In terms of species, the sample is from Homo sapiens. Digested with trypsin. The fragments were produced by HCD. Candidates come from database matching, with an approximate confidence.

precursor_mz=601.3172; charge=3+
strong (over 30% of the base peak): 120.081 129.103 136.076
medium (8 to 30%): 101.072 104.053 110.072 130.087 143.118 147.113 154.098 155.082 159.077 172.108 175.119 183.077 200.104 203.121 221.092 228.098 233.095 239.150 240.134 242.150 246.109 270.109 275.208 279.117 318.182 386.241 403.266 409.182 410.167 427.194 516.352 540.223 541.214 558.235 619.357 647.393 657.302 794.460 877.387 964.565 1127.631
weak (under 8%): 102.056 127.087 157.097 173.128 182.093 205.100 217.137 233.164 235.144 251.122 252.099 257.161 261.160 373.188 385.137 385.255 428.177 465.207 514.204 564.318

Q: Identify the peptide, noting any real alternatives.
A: QASGTMVYGLFMLQKK
Reliability: 99%

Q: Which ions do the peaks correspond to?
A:
136.076 imm(Y)
120.081 imm(F)
129.103 y1-H2O
558.235 b6-H2O
794.460 y6
964.565 y8
104.053 imm(M)
647.393 y5
516.352 y4
657.302 b7-H2O
101.072 a1
147.113 y1
1127.631 y9
275.208 y2
183.077 b2-NH3
130.087 y1-NH3
159.077 AS internal
427.194 b5-H2O
172.108 a2
386.241 y3-NH3
246.109 SGT internal
242.150 LQ internal
228.098 SGT-H2O internal
403.266 y3
279.117 FM internal
200.104 b2
877.387 b9-H2O
318.182 GLF internal
270.109 b3-NH3
233.095 TM internal
221.092 YG internal
564.318 y9 2+
233.164 LF-CO internal
428.177 b5-NH3
385.255 y3-H2O
182.093 b2-H2O
261.160 LF internal
251.122 FM-CO internal
257.161 QK internal
205.100 TM-CO internal

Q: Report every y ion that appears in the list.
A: y1, y2, y3, y4, y5, y6, y8 and y9.